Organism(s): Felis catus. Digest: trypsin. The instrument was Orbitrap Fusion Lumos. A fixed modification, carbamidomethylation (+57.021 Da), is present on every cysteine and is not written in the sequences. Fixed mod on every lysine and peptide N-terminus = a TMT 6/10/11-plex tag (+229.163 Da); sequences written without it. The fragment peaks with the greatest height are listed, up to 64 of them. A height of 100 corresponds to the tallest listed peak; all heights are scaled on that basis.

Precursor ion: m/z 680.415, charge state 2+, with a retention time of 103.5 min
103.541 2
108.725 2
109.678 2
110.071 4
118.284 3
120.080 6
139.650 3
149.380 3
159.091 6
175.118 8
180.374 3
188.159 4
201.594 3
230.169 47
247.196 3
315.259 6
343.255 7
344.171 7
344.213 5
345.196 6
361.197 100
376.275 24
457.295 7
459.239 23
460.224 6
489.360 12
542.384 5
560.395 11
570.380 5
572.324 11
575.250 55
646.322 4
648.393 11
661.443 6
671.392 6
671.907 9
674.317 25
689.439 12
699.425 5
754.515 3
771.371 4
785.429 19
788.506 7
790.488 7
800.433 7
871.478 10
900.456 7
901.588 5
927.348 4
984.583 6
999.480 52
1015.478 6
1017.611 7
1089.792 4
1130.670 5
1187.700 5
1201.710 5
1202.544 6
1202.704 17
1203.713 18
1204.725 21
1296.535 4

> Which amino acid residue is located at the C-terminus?
Lysine, written K.

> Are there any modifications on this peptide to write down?
Negative.

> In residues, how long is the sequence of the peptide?
Residues: 8.

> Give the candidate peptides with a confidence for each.
NDLVEALK, 99%

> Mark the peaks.
376.275 (y(1)); 489.360 (y(2)); 560.395 (y(3)); 689.439 (y(4)); 788.506 (y(5)); 901.588 (y(6)); 344.213 (b(1)); 459.239 (b(2)); 572.324 (b(3)); 671.392 (b(4)); 800.433 (b(5)); 871.478 (b(6)); 542.384 (y(3)-H2O); 671.907 (parent-NH3 2+); 230.169 (tag ion)

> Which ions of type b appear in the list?
b1, b2, b3, b4, b5 and b6.

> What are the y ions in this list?
y1, y2, y3, y4, y5 and y6.